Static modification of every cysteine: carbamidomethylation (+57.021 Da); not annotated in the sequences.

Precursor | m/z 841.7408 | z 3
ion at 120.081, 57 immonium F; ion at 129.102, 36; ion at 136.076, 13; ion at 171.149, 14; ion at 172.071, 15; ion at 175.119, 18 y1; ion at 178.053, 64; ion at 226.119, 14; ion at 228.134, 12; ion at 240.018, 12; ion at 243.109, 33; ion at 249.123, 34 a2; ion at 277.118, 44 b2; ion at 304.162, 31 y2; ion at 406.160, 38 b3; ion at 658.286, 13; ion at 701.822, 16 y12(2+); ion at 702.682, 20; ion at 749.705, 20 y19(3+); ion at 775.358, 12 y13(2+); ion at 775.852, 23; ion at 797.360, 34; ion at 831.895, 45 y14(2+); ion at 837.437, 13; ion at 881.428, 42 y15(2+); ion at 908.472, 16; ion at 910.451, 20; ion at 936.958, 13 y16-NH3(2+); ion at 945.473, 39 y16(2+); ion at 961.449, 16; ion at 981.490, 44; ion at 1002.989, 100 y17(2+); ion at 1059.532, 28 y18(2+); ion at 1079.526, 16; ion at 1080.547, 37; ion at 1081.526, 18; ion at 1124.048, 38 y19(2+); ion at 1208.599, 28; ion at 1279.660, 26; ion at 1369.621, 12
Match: FEEIN(deam)KVLFGREEGQQQGEER (confidence 0.98)
Modifications: deamidation on N5; Molecular formula: C108H167N31O39; Bonds covered: 10 of 20; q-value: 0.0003

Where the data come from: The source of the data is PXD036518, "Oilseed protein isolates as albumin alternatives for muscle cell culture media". Digest: trypsin. Run on Orbitrap Exploris 480, fragmented with HCD.